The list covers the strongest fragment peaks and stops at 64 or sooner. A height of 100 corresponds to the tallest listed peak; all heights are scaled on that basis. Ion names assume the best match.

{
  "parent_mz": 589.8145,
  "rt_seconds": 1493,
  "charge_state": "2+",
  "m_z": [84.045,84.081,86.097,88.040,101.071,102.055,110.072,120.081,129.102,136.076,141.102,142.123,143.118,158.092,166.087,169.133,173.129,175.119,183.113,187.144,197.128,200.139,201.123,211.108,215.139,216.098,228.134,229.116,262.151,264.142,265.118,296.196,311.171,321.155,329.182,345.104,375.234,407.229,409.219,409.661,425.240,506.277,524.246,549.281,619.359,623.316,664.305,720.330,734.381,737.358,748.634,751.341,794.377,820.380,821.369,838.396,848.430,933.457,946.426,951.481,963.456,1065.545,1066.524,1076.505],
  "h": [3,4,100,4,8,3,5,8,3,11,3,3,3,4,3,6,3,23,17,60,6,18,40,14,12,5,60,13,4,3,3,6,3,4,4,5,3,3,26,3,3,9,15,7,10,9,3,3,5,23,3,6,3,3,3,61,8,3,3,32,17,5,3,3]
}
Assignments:
ion	m/z
y1	175.119
y3	409.219
y4	524.246
y5	623.316
y6	737.358
y8	951.481
b2	228.134
y1-NH3	158.092
y2-NH3	321.155
y6-NH3	720.330
b2-NH3	211.108
b4-NH3	425.240
a2	200.139
internal IT-CO	187.144
internal IT-H2O	197.128
internal IT	215.139
internal TN	216.098
internal NIT-H2O	311.171
internal NIT	329.182
imm(L/I)	86.097
imm(D)	88.040
imm(Y)	136.076
Peptide: LNITNVDAYR, probability 0.99
Modifications: none
Elemental formula: C51H83N15O17
Calculated monoisotopic mass: 1177.6091 Da
Mass error: +4.5 ppm
Bond coverage: 6 of 9
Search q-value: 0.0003
Protein: T-complex protein 1 subunit epsilon (PF3D7_0320300, O97282)
Position in protein: 261-270
Order taken from the database: L1-N2, I3-T4, A8-Y9

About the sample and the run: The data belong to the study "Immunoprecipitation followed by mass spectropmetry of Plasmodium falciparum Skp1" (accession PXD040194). Source organism: Plasmodium falciparum 3D7. The digestion used trypsin. Spectra were recorded on Q Exactive HF using HCD fragmentation.